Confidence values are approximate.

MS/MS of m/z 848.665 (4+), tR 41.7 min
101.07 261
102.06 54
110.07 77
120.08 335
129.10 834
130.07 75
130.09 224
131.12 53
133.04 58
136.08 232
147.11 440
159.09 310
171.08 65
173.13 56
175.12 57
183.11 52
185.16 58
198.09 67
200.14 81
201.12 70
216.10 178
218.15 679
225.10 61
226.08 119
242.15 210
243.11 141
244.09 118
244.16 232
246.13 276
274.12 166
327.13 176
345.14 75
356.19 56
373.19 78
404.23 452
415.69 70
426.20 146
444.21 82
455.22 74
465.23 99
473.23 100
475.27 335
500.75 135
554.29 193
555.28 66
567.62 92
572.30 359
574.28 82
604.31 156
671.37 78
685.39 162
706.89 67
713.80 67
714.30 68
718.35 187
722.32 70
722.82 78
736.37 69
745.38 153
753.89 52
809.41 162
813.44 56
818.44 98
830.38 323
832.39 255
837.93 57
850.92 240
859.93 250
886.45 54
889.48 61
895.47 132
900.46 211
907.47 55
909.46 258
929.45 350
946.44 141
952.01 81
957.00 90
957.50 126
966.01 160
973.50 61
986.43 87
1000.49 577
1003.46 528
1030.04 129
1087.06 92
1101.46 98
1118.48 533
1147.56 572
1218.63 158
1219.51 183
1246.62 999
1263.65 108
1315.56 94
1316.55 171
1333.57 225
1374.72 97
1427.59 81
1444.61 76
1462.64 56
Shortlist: none found

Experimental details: The study covers Homo sapiens and Mycobacterium tuberculosis H37Rv. The sample: material: exhaled breath condensate; extract: total protein, trypsin digest. Enzyme: trypsin. Instrument: Q Exactive HF-X.